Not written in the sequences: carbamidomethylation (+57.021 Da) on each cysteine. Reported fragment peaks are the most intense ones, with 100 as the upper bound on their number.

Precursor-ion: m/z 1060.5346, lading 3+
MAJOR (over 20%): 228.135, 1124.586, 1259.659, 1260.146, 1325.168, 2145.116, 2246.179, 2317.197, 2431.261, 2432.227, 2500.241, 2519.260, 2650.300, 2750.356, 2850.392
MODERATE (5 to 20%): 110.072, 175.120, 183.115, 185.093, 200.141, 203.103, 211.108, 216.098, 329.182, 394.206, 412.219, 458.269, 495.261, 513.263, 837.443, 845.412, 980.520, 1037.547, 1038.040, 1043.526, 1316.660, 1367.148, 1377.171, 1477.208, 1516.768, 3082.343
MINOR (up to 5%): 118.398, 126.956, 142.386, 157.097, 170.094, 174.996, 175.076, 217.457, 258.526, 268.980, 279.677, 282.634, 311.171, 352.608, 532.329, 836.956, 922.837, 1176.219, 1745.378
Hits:
1. LNTTTMSNATANSSIRPIFGGTVYHSPVSR 0.99
Molecular formula: C136H219N41O45S; Monoisotopic mass: 3178.5829 Da; Cleavages seen: 16 of 29; Protein match: Protein regulator of cytokinesis 1 (PRC1, O43663); Order taken from the database: L1-N2, S13-I15, P17-V23, Y24-S26, P27-S29
Identified fragments: 175.12 y1; 458.27 y4; 845.41 y7; 1516.77 y14; 836.96 y15^2; 980.52 y18^2; 1037.55 y19^2; 2145.12 y20; 2246.18 y21; 2317.20 y22; 2431.26 y23; 1259.66 y24^2; 1325.17 y25^2; 2750.36 y26; 228.14 b2; 329.18 b3; 2500.24 y24-18; 1316.66 y25-17^2; 1367.15 y26-17^2; 211.11 b2-17; 311.17 b3-18; 412.22 b4-18; 513.26 b5-18; 200.14 a2; 157.10 internal-SP-28; 185.09 internal-SP; 203.10 internal-TT; 216.10 internal-NT; 110.07 Imm-H

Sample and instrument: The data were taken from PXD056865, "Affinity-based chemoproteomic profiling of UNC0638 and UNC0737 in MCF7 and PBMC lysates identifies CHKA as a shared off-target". The sample under study is from Homo sapiens. Proteolytic enzyme: trypsin. Measurements were performed with Q Exactive as the instrument. Fragment peaks have been charge-reduced to 1+ wherever their charge could be determined.